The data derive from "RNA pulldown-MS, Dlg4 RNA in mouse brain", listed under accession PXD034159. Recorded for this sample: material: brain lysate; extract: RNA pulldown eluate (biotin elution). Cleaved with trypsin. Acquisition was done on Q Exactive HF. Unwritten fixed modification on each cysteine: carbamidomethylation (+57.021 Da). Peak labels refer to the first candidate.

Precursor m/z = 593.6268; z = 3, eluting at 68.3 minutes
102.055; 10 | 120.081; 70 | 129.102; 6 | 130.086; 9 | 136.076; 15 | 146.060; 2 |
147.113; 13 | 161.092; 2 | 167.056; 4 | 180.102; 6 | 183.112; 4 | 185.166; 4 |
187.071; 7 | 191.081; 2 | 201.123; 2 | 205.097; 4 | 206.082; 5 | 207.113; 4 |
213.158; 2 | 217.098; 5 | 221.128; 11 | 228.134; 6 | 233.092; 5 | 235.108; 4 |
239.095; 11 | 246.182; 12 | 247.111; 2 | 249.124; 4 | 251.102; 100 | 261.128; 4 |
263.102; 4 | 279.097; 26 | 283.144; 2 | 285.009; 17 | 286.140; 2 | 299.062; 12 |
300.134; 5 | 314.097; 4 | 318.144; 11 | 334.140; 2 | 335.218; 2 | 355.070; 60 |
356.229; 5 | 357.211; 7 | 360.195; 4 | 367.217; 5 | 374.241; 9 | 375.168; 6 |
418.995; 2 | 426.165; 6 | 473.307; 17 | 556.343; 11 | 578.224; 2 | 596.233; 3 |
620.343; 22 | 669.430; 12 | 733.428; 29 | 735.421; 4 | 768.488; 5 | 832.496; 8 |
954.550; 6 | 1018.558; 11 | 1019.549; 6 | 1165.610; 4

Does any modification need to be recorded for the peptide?
Yes - oxidation on M11.

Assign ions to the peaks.
y1: 147.11
y2: 246.18
y3: 374.24
y4: 473.31
y5: 620.34
y6: 733.43
y6++: 367.22
y7: 832.50
y9: 1018.56
b2: 279.10
b3: 426.17
y1-H2O: 129.10
y1-NH3: 130.09
y3-H2O: 356.23
y3-NH3: 357.21
y5-CH4SO: 556.34
y6-CH4SO: 669.43
y6-CH4SO++: 335.22
b5-H2O: 596.23
a2: 251.10
VL-CO internal: 185.17
GE internal: 187.07
FG internal: 205.10
FS-CO internal: 207.11
VL internal: 213.16
FS-H2O internal: 217.10
TF-CO internal: 221.13
VQ internal: 228.13
FS internal: 235.11
M[+15.9949]V internal: 247.11
TF internal: 249.12
LM[+15.9949] internal: 261.13
GEV internal: 286.14
FGE internal: 334.14
VLM[+15.9949] internal: 360.20
M[+15.9949]VQ internal: 375.17
immonium E: 102.06
immonium F: 120.08
immonium Y: 136.08

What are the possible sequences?
DYFSTFGEVLM[+15.9949]VQVK
Certainty: very strong, 99%

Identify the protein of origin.
TAR DNA-binding protein 43 (Tardbp, Q921F2), residues 122 to 136.

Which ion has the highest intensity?
Peak m/z 251.102 -> a2: the first 2 residues (DY), charge 1+, minus CO.

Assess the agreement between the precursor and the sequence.
m/z (calc) = 593.6272; error = -0.6 ppm.

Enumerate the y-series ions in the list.
y1, y2, y3, y4, y5, y6, y7 and y9.